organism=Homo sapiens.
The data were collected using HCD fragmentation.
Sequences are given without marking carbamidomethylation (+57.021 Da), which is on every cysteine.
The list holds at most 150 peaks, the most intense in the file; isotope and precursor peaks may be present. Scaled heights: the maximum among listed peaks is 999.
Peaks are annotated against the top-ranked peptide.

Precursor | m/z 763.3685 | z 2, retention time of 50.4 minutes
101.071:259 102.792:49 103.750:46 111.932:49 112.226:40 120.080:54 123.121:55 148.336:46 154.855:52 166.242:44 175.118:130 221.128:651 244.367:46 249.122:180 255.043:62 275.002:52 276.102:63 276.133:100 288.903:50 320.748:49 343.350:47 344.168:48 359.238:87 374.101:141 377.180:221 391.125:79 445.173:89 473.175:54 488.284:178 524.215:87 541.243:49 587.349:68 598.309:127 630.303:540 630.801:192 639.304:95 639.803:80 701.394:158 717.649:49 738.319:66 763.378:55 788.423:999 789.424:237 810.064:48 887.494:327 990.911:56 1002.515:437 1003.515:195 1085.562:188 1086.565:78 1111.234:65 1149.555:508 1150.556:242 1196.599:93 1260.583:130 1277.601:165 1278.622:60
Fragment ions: imm. Q 101.071 | imm. F 120.080 | y1 175.118 | a2 221.128 | b2 249.122 | internal QM[Oxidation] 276.102 | internal FQ 276.133 | y3 359.238 | b3 377.180 | internal QM[Oxidation]D 391.125 | y4 488.284 | b4 524.215 | y5 587.349 | y11-H2O(2+) 630.303 | y11-H2O(2+)+i 630.801 | y11(2+) 639.304 | y11(2+)+i 639.803 | y6 701.394 | b6 738.319 | y7 788.423 | y7+i 789.424 | y8 887.494 | y9 1002.515 | y9+i 1003.515 | y10-CH4SO 1085.562 | y10-CH4SO+i 1086.565 | y10 1149.555 | y10+i 1150.556 | y11-NH3 1260.583 | y11 1277.601
Peptide candidates:
1. TFQM[Oxidation]DVSNVEAIR (prob. 99%)
PTMs: oxidation on M4; Formula: C64H104N18O23S; Theoretical neutral mass: 1524.7242 Da; Intensity explained: 81%; Bonds covered: 10 of 12; Protein: Synemin (SYNM, O15061); Location: 1461-1473; Organism: Homo sapiens; Observed mass: 1524.722 Da; Stretches of unproven order: T1-F2, A11-I12